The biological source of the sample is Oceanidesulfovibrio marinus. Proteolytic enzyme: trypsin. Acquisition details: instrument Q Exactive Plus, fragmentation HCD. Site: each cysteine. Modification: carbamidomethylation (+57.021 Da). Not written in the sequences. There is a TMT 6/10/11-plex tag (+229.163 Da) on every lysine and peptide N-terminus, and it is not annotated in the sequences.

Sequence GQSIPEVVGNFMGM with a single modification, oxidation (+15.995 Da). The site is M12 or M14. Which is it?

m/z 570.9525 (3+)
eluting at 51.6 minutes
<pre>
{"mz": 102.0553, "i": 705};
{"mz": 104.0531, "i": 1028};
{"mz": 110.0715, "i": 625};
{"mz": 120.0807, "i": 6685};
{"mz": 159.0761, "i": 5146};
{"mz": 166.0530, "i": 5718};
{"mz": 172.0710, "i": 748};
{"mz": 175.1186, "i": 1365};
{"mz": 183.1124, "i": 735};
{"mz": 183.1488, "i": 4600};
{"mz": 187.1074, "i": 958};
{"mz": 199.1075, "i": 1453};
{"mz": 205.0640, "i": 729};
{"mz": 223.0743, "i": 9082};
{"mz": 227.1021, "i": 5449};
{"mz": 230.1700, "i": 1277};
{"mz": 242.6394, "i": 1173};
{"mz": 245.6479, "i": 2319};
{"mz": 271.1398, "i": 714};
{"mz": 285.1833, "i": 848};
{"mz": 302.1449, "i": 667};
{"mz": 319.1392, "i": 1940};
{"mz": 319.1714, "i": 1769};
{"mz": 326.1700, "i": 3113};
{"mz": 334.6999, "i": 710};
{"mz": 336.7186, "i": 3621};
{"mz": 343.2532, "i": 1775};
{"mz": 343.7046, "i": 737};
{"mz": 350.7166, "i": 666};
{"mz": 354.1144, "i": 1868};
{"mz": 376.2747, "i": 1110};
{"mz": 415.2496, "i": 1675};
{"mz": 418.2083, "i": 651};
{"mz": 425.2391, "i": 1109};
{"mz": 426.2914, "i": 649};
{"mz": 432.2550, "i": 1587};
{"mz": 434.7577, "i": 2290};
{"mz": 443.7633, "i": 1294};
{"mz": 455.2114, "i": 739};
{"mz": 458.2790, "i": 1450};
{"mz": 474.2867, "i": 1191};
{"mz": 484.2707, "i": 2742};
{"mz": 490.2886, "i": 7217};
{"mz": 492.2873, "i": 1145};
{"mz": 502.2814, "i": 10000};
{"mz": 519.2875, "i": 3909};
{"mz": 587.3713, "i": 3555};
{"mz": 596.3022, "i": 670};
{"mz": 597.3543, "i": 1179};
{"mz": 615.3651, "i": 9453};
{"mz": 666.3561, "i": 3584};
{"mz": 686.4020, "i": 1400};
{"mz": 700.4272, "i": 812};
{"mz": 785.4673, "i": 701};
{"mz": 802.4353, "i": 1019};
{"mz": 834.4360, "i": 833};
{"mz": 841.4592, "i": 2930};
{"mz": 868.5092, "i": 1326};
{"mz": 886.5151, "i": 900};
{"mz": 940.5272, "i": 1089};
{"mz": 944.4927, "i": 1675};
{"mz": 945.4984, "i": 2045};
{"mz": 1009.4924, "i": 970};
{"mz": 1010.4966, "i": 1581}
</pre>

The answer is M14, corresponding to GQSIPEVVGNFMGM[Oxidation]. It is M14, and not M12, that fits y1 at 166.0530 and y2 at 223.0743.

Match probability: 0.99
Annotation: 102.0553 imm(E), 104.0531 imm(M), 120.0807 imm(F), 159.0761 y2-CH4SO, 166.0530 y1, 205.0640 y2-H2O, 223.0743 y2, 230.1700 whole tag, 271.1398 int. VGN, 319.1392 int. GNF, 326.1700 int. PEV, 354.1144 y3, 415.2496 b2, 418.2083 int. VGNF, 425.2391 int. PEVV, 474.2867 a3, 484.2707 b3-H2O, 502.2814 b3, 587.3713 a4, 596.3022 int. PEVVGN, 597.3543 b4-H2O, 615.3651 b4, 841.4592 b6, 940.5272 b7